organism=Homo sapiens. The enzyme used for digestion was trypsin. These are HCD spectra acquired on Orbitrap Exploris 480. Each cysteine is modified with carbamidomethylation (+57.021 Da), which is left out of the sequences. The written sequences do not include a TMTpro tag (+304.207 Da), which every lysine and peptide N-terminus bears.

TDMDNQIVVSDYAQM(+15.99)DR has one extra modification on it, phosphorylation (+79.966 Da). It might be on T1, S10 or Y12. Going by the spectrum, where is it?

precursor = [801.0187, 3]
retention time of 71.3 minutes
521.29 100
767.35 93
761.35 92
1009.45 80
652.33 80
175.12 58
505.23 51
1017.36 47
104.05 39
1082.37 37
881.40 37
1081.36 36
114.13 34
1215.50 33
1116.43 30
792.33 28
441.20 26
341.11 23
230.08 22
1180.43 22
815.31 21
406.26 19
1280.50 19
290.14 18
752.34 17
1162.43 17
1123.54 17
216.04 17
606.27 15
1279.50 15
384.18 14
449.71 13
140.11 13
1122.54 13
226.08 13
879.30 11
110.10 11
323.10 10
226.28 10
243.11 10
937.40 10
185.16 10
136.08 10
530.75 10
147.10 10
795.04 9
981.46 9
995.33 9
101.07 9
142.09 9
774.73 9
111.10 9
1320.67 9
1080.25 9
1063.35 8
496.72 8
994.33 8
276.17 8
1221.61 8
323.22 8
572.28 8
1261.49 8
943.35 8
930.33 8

The peptide is TDMDNQIVVSDY(+79.97)AQM(+15.99)DR, with the modification on Y12. When tested against y6 at 879.30 and y7 at 994.33, the placement at Y12 holds and the placement at S10 does not. The ions b2 at 521.29, b4 at 767.35 and b6 at 1009.45 fit Y12 and not T1.

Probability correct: 99%
Marked peaks:
101.07  imm. Q
104.05  imm. M
136.08  imm. Y
175.12  y1
216.04  imm. Y(ph)
230.08  internal DN
243.11  internal NQ
290.14  y2
406.26  b1
521.29  b2
572.28  y5-CH4SO
652.33  b3
767.35  b4
815.31  y6-CH4SO
879.30  y6
881.40  b5
930.33  y7-CH4SO
981.46  a6
994.33  y7
995.33  y7 13C
1009.45  b6
1017.36  y8-CH4SO
1063.35  y8-H2O
1081.36  y8
1082.37  y8 13C
1116.43  y9-CH4SO
1122.54  b7
1123.54  b7 13C
1162.43  y9-H2O
1180.43  y9
1215.50  y10-CH4SO
1221.61  b8
1261.49  y10-H2O
1279.50  y10
1280.50  y10 13C
1320.67  b9